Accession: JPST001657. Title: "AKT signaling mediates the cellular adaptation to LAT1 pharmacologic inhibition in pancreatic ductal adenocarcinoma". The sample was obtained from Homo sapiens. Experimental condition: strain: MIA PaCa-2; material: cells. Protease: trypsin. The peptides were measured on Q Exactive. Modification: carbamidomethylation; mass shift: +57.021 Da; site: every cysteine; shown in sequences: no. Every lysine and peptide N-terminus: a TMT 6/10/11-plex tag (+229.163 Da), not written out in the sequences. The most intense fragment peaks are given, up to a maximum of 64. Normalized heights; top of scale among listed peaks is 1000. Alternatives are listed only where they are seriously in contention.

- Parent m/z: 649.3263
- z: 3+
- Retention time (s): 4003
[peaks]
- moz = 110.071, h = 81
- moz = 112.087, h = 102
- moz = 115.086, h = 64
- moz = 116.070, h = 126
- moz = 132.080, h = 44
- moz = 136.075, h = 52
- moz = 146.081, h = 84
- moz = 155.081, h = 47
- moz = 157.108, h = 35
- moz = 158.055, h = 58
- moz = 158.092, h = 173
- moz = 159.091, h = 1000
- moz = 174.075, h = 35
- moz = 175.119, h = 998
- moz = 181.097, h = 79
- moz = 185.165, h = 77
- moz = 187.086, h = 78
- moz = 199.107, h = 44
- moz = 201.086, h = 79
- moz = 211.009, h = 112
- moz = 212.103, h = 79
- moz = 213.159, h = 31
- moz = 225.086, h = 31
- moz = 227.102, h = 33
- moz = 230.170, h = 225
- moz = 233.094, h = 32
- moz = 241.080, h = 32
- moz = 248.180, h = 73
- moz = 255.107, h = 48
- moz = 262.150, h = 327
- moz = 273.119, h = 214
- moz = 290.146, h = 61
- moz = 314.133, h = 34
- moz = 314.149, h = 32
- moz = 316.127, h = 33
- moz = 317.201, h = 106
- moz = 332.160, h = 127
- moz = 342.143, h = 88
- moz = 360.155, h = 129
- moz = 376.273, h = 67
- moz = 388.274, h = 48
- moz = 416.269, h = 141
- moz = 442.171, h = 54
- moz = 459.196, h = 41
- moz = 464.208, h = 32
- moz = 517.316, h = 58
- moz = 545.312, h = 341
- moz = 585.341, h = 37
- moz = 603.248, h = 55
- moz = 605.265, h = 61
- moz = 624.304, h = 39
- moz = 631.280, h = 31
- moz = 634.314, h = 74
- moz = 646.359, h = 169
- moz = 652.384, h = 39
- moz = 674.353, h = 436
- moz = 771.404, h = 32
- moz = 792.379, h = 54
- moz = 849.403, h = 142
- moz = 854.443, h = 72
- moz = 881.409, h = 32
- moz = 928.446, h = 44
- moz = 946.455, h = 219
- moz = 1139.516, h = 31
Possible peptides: {"SVEEPTQPGGTGLSDSR": 0.99}
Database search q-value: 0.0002
Taxon: Homo sapiens
Observed mass: 1944.957 Da
What each peak is: {"112.087": "imm(R-NH3)", "155.081": "int. PG", "157.108": "y1-H2O", "158.092": "y1-NH3", "175.119": "y1", "181.097": "int. PT-H2O", "199.107": "int. PT", "212.103": "int. PGG", "227.102": "int. EP", "230.170": "whole tag", "262.150": "y2", "273.119": "int. GGTG", "317.201": "b1", "388.274": "a2", "416.269": "b2", "464.208": "y4", "517.316": "a3", "545.312": "b3", "634.314": "y6", "646.359": "a4", "674.353": "b4", "771.404": "b5", "792.379": "y8", "849.403": "y9", "854.443": "b6-H2O", "928.446": "y10-H2O", "946.455": "y10"}